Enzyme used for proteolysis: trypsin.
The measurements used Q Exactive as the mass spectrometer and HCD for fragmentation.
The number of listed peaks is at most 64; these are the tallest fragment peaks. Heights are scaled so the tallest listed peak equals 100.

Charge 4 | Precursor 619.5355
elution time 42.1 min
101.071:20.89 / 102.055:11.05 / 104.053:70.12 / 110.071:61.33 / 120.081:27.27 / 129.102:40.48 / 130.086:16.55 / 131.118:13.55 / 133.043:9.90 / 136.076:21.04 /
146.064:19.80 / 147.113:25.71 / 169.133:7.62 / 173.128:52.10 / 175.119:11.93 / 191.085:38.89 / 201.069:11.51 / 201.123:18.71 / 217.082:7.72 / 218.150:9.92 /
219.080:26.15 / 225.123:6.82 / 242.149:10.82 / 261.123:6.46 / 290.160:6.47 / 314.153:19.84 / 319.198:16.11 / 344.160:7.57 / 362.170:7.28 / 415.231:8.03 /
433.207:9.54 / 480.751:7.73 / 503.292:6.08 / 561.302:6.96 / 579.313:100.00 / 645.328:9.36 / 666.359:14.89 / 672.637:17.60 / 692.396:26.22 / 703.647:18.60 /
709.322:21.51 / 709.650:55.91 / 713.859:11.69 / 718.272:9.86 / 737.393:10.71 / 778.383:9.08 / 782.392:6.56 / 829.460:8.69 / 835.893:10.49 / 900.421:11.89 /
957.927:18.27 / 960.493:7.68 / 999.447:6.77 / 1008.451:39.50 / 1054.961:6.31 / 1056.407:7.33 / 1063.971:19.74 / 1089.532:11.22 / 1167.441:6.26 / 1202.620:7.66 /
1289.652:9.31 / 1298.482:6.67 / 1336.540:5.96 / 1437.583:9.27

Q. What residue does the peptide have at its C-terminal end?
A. Lysine, K.

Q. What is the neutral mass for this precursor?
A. 2474.113 Da; that is (m/z − 1.00728) times 4.

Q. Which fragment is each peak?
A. y1 147.11 | y2 218.15 | y3 319.20 | y5 579.31 | y5 2+ 290.16 | y6 692.40 | y7 829.46 | y7 2+ 415.23 | y8 960.49 | y8 2+ 480.75 | y9 1089.53 | y10 1202.62 | y11 1289.65 | y11 2+ 645.33 | y12 2+ 713.86 | y13 2+ 778.38 | y14 2+ 835.89 | y15 2+ 900.42 | y16 2+ 957.93 | y17 2+ 1008.45 | y17 3+ 672.64 | b2 219.08 | y1-H2O 129.10 | y1-NH3 130.09 | y2-NH3 201.12 | y5-H2O 561.30 | y17-H2O 2+ 999.45 | y18-NH3 2+ 1063.97 | b2-H2O 201.07 | b3-H2O 314.15 | a2 191.09 | TD internal 217.08 | LQ internal 242.15 | PY internal 261.12 | PYT-H2O internal 344.16 | PYT internal 362.17 | PYTA internal 433.21 | immonium Q 101.07 | immonium E 102.06 | immonium M 104.05 | immonium H 110.07 | immonium Y 136.08

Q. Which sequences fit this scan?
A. MSLQTDEDEHSIEMHLPYTAK
Confidence in the match: confident

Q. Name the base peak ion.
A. Ion y5 is the peak at m/z 579.313: the last 5 residues (PYTAK), charge 1+.

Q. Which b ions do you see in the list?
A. b2.

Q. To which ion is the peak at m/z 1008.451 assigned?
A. Identity of m/z 1008.451: y17 2+ - the last 17 residues (TDEDEHSIEMHLPYTAK), charge 2+.

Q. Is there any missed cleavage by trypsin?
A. Missed cleavages: none.